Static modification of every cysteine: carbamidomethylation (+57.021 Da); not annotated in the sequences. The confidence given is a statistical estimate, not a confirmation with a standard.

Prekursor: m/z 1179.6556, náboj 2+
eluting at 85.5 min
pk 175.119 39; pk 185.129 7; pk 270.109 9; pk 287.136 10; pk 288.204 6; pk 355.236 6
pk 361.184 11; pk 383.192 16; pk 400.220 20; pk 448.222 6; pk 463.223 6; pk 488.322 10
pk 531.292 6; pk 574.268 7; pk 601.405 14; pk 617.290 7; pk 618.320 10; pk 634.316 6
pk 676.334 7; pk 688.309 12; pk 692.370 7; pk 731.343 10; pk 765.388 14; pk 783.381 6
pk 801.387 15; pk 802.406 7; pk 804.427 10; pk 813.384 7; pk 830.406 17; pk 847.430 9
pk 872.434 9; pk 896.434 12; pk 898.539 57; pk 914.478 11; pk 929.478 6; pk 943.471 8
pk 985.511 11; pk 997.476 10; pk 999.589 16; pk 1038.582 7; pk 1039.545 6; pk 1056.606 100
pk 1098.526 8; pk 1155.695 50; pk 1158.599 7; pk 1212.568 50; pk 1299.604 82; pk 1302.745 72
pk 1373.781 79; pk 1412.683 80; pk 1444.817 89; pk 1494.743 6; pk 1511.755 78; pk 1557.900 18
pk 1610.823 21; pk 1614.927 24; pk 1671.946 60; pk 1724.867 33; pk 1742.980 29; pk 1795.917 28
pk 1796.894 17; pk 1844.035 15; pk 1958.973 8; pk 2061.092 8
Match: ALIGCTAGGLAAFVGTPAEISLIR
Reliability: very likely
Mods: only the fixed ones
Calculated monoisotopic mass: 2357.2777 Da
Matched intensity: 51%
Cleavages seen: 18 of 23
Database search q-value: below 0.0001
Organism: Dreissena polymorpha
Neutral mass: 2357.297 Da
Order not shown by the fragments: A1-L2, F13-V14, P17-E19, S21-L22
Assignments:
175.12  y(1)
185.13  b(2)
287.14  int(TAGG)
288.20  y(2)
355.24  b(4)
488.32  y(4)
601.41  y(5)
783.38  b(9)-H2O
801.39  b(9)
898.54  y(8)
914.48  b(10)
985.51  b(11)
999.59  y(9)
1056.61  y(10)
1302.75  y(12)
1373.78  y(13)
1444.82  y(14)
1557.90  y(15)
1610.82  b(18)-H2O
1614.93  y(16)
1671.95  y(17)
1742.98  y(18)
1844.04  y(19)
2061.09  y(21)

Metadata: Sample species: Dreissena polymorpha. The protease used was trypsin. Analysis was carried out on Q Exactive.